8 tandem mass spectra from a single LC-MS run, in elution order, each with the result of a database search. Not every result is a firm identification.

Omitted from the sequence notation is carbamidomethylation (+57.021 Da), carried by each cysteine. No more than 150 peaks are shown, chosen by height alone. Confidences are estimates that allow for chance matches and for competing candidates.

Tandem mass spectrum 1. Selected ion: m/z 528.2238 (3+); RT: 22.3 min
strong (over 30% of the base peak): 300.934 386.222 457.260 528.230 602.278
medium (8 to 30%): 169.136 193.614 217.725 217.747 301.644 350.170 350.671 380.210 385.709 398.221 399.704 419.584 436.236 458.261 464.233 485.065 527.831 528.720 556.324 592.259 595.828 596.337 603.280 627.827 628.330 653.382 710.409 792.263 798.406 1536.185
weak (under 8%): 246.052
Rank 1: none found

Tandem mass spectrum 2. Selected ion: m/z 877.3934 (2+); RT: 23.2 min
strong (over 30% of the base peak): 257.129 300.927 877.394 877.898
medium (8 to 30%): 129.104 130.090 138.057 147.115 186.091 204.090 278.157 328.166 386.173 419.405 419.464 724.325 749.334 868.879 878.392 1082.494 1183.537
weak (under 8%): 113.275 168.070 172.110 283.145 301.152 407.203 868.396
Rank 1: ANAAENTDDKSTEEMK [very strong]
Ion assignments:
ion	m/z
y1	147.115
y2	278.157
y3	407.203
y6	724.325
y9	1082.494
y10	1183.537
y13^2	749.334
b2	186.091
b3	257.129
b4	328.166
y1-H2O	129.104
y1-NH3	130.090
precursor-H2O^2	868.396
precursor-NH3^2	868.879
precursor^2	877.394
int NAAE	386.173
precursor^2 13C	877.898
precursor^2 13C2	878.392

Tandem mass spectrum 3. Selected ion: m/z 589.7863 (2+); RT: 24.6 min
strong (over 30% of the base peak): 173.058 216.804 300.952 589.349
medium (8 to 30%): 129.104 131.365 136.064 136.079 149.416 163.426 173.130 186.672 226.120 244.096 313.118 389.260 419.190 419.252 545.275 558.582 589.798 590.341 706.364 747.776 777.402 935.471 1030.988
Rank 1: DGASAAM[Oxidation]ANAGVK [strong]
Ion assignments:
ion	m/z
y7	706.364
y8	777.402
y10	935.471
b2	173.058
b3	244.096
y1-H2O	129.104
b4-H2O	313.118

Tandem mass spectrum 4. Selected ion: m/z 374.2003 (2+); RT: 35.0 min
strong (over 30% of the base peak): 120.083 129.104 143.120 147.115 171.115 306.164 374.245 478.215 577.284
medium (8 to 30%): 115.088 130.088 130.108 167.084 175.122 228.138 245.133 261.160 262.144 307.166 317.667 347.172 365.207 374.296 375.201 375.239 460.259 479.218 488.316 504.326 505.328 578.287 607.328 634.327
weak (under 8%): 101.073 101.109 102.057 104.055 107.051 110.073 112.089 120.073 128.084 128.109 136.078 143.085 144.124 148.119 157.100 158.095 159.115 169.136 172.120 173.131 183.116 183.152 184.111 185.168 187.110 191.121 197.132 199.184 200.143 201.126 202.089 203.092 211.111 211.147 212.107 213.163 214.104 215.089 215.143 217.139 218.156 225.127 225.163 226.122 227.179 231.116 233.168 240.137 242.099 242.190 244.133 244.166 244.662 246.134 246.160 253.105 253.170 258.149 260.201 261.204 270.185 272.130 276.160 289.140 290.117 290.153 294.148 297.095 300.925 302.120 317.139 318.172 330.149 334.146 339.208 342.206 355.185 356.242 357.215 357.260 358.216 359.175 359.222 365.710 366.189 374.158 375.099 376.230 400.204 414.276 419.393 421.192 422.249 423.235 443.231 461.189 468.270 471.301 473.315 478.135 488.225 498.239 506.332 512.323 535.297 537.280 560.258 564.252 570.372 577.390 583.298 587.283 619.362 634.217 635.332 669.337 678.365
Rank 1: GLVGDMR [moderate]
Ion assignments:
ion	m/z
y1	175.122
y2	306.164
y3	421.192
y4	478.215
y5	577.284
b2	171.115
b3	270.185
y1-NH3	158.095
y4-NH3	461.189
y5-NH3	560.258
a2	143.120
a3	242.190
int VGD	272.130
immonium M	104.055
immonium R-NH3	112.089
a2 13C	144.124
b2 13C	172.120
y2 13C	307.166
y4 13C	479.218
y5 13C	578.287

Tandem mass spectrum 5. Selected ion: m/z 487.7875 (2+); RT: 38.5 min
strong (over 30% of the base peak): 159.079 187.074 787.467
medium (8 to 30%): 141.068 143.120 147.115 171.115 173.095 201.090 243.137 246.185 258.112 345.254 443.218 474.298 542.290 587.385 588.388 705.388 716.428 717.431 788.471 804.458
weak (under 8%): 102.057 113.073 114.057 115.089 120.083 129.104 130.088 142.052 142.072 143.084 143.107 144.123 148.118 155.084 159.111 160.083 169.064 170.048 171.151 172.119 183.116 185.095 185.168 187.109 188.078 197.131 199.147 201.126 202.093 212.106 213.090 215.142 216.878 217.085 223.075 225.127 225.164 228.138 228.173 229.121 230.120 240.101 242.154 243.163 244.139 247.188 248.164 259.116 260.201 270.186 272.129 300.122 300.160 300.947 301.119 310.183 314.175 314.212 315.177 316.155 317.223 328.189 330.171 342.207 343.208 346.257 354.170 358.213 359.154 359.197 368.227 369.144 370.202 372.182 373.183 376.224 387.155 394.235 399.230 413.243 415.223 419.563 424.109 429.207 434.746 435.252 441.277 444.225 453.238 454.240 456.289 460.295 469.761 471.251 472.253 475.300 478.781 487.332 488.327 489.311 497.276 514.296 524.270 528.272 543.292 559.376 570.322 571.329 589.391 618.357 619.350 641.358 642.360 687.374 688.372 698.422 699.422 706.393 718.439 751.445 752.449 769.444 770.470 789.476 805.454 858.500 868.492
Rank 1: GLVSEIQTK [strong]
Ion assignments:
ion	m/z
y1	147.115
y2	248.164
y3	376.224
y5	618.357
y6	705.388
y7	804.458
b2	171.115
b3	270.186
y1-H2O	129.104
y1-NH3	130.088
y3-H2O	358.213
y3-NH3	359.197
y6-H2O	687.374
a2	143.120
precursor-H2O^2	478.781
immonium E	102.057
a2 13C	144.123
y1 13C	148.118
b2 13C	172.119
y6-H2O 13C	688.372
y6 13C	706.393
y7 13C	805.454
Apparently also in the isolation window: DAAEIEVVK (2+), giving b2 187.074, y2 246.185, b3 258.112, y3 345.254, b4 387.155, y4 474.298, y5 587.385, y6 716.428, y7 787.467

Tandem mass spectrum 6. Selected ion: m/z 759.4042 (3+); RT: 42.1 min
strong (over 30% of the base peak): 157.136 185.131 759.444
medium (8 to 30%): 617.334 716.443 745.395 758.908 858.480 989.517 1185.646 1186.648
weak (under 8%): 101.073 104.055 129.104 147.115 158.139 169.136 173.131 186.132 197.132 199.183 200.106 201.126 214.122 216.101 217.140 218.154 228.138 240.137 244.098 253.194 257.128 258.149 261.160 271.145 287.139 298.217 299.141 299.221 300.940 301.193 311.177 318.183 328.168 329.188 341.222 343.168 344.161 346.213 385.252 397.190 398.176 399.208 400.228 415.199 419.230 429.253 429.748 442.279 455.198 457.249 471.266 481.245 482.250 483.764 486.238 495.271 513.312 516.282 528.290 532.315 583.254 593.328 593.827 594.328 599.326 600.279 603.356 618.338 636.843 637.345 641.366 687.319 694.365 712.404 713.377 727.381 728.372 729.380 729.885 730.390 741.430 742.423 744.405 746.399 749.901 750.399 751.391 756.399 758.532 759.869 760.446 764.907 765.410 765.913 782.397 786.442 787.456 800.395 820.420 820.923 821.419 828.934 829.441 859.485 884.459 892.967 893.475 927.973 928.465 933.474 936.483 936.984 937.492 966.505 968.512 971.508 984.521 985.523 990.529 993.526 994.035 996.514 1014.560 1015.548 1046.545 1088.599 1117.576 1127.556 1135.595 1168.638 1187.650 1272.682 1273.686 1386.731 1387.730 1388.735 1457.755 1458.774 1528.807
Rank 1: no reliable match

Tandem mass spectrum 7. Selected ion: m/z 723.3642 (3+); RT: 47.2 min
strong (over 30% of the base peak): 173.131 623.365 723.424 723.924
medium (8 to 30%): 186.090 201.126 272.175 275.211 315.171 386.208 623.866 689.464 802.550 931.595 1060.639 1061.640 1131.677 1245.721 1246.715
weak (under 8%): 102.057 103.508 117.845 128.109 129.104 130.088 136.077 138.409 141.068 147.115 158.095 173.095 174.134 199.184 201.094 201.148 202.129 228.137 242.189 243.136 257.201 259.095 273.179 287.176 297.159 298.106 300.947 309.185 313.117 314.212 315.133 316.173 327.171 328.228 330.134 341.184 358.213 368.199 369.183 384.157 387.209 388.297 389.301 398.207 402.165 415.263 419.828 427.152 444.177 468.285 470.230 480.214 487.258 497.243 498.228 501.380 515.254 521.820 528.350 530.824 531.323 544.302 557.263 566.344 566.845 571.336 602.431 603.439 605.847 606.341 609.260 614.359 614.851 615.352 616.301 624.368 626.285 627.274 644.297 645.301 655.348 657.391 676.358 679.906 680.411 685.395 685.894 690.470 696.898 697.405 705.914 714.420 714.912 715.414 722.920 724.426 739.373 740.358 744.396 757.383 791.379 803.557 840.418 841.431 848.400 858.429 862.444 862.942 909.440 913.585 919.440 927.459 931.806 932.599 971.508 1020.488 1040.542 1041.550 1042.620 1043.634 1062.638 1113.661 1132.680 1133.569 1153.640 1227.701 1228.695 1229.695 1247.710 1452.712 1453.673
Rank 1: unidentified

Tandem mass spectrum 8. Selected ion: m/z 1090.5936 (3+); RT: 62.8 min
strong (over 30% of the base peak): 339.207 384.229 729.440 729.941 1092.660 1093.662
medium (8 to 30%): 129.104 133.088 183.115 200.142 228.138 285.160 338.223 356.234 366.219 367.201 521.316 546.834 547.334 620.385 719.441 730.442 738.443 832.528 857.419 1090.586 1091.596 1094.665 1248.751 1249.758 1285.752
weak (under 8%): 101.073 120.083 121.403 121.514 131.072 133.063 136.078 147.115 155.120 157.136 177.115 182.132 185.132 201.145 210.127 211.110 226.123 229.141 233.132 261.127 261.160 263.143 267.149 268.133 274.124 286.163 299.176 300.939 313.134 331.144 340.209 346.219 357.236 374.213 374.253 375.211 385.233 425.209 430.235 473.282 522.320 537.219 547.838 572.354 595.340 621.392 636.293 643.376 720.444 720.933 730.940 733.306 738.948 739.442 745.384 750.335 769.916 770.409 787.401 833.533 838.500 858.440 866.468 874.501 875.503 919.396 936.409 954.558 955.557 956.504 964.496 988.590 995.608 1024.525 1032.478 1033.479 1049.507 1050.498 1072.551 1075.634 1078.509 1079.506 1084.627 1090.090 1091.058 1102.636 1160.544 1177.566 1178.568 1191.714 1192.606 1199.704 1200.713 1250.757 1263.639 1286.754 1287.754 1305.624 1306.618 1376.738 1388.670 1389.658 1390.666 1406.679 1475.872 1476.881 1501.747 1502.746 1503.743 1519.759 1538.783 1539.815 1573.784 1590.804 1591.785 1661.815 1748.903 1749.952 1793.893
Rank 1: no peptide assigned

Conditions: Conditions of this sample: material: bacterial cells; medium: meat simulation medium; time: exponential growth phase. For digestion, trypsin was used. Acquisition details: instrument Q Exactive HF-X, fragmentation HCD.